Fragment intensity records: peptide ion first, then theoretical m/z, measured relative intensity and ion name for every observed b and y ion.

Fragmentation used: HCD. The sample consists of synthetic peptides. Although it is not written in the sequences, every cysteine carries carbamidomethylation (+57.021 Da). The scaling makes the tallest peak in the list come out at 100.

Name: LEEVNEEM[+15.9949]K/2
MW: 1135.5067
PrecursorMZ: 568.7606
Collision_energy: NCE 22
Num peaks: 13
147.113 6 y1
243.134 96 b2
294.148 4 y2
372.177 33 b3
423.191 6 y3
447.697 6 y7 2+
471.245 15 b4
512.219 7 y8 2+
552.233 9 y4
666.276 41 y5
765.345 34 y6
894.387 100 y7
1023.430 17 y8

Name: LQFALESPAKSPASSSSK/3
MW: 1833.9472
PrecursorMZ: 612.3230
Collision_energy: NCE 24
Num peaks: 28
147.113 1 y1
234.145 1 y2
242.150 31 b2
321.177 1 y3
332.169 1 y7 2+
375.685 1 y8 2+
389.218 4 b3
408.209 1 y4
460.255 2 b4
523.777 2 y11 2+
566.278 1 y6
567.293 5 y12 2+
573.340 1 b5
586.819 1 b11 2+
631.815 6 y13 2+
663.331 2 y7
688.357 9 y14 2+
702.382 1 b6
723.875 20 y15 2+
750.363 2 y8
789.414 1 b7
797.410 100 y16 2+
861.439 6 y17 2+
878.458 1 y9
949.495 1 y10
957.504 1 b9
1046.548 2 y11
1133.580 1 y12

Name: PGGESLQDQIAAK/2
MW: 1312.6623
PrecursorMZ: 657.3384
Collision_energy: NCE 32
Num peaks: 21
147.113 88 y1
155.081 77 b2
212.103 70 b3
218.150 76 y2
289.187 81 y3
341.146 93 b4
402.271 29 y4
428.178 32 b5
530.330 41 y5
541.262 18 b6
645.357 49 y6
669.320 41 b7
773.415 71 y7
784.347 34 b8
886.499 49 y8
912.406 48 b9
973.531 75 y9
1025.490 15 b10
1096.527 21 b11
1159.595 41 y11
1216.617 100 y12

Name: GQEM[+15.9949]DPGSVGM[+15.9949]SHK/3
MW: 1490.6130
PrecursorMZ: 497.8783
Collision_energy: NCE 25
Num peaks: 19
147.113 10 y1
186.087 59 b2
288.134 8 y5 2+
315.130 8 b3
337.668 11 y6 2+
381.184 9 y7 2+
458.221 86 y9 2+
515.735 26 y10 2+
518.239 4 y4
575.261 53 y5
577.192 11 b5
589.252 36 y11 2+
653.774 100 y12 2+
674.329 14 y6
731.266 5 b7
761.361 9 y7
818.299 5 b8
915.435 16 y9
1030.462 4 y10

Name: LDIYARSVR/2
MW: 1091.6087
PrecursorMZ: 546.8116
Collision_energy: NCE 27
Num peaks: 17
175.119 9 y1
229.118 4 b2
259.164 1 y4 2+
274.187 1 y2
294.682 1 y5 2+
342.202 2 b3
361.219 2 y3
376.214 1 y6 2+
432.756 100 y7 2+
490.270 2 y8 2+
517.320 1 y4
588.358 1 y5
732.404 1 b6
751.421 1 y6
819.436 1 b7
864.505 1 y7
918.504 6 b8

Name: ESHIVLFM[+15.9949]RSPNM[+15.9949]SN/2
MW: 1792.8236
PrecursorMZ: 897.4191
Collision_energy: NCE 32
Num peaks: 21
133.061 1 y1
220.093 2 y2
354.141 100 b3
367.128 2 y3
467.225 50 b4
566.293 35 b5
578.224 7 y5
665.256 2 y6
679.377 11 b6
714.359 4 b12 2+
787.876 3 b13 2+
789.382 2 y13 2+
821.357 6 y7
826.446 4 b7
968.392 5 y8
1115.461 14 y9
1129.582 3 b9
1216.614 3 b10
1228.545 14 y10
1327.613 20 y11
1440.697 4 y12

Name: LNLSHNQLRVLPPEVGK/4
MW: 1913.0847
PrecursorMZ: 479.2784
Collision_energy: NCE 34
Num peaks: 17
147.113 100 y1
204.134 54 y2
228.134 32 b2
303.203 36 y3
313.679 14 y6 2+
496.288 31 y13 3+
525.298 47 y14 3+
529.298 45 y5
538.802 11 b9 2+
588.336 46 b10 2+
590.000 15 b16 3+
601.008 39 y16 3+
626.351 75 y6
644.878 32 b11 2+
675.399 43 y12 2+
743.928 23 y13 2+
787.444 46 y14 2+

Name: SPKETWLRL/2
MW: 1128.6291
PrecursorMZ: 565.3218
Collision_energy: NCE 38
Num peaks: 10
132.102 14 y1
185.092 19 b2
288.203 10 y2
442.230 5 b4
473.279 12 y7 2+
521.806 17 y8 2+
587.366 13 y4
688.414 52 y5
817.457 100 y6
945.552 61 y7

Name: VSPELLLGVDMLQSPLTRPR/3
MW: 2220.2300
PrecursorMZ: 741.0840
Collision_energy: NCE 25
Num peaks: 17
175.119 2 y1
187.108 13 b2
413.203 1 b4
526.287 6 b5
599.840 8 y10 2+
639.371 6 b6
657.353 7 y11 2+
706.888 10 y12 2+
735.398 100 y13 2+
752.455 5 b7
791.940 76 y14 2+
848.482 62 y15 2+
905.024 54 y16 2+
969.546 17 y17 2+
1018.072 71 y18 2+
1061.588 9 y19 2+
1395.755 1 b13

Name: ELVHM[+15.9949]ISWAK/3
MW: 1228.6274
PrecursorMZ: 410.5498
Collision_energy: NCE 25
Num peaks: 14
147.113 19 y1
202.618 1 y3 2+
218.150 21 y2
243.134 1 b2
246.134 4 y4 2+
370.194 15 b6 2+
404.229 40 y3
444.723 100 y7 2+
491.261 52 y4
494.258 83 y8 2+
550.800 6 y9 2+
604.345 13 y5
751.381 19 y6
888.440 1 y7

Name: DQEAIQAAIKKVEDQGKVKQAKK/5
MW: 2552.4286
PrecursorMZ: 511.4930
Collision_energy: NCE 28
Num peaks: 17
147.113 29 y1
244.093 71 b2
373.135 20 b3
443.795 8 y8 2+
444.173 14 b4
495.963 5 y13 3+
538.661 11 y14 3+
565.338 10 y10 2+
576.356 17 y15 3+
600.035 38 y16 3+
623.714 100 y17 3+
629.859 7 y11 2+
666.400 84 y18 3+
679.394 20 y12 2+
704.095 32 y19 3+
727.774 9 y20 3+
743.441 8 y13 2+